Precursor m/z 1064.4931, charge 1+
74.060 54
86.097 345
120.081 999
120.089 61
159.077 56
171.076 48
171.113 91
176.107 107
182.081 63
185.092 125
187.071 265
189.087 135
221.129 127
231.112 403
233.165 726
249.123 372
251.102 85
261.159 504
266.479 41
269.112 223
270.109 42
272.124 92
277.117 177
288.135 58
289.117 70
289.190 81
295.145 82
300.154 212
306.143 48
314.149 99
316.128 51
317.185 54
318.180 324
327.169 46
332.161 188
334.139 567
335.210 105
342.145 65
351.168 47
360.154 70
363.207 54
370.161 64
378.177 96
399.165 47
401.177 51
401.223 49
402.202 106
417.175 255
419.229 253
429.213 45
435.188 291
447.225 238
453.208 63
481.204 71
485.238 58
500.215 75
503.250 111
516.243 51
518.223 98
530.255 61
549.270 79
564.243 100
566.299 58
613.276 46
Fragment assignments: imm T = 74.060, imm L/I = 86.097, imm F = 120.081, y1 = 182.081, a2 = 233.165, y2-H2O = 251.102, b2 = 261.159, y2 = 269.112, int IGE = 300.154, int GEF-H2O = 316.128, b3 = 318.180, int GEF = 334.139, y3 = 370.161, a4 = 419.229, b4-H2O = 429.213, int GEFT = 435.188, b4 = 447.225
Suggested sequence: FIGEFTTSY
Probability: 0.98
PTMs: none
Calculated mass: 1063.4862 Da
Mass error: -0.4 ppm
Order not shown by the fragments: F1-I2, F5-T6

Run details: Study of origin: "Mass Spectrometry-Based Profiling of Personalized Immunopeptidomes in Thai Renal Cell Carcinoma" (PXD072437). The sample under study is from Homo sapiens. Was there a digestion step? No, the peptides were measured without protease treatment. The data come from Q Exactive HF.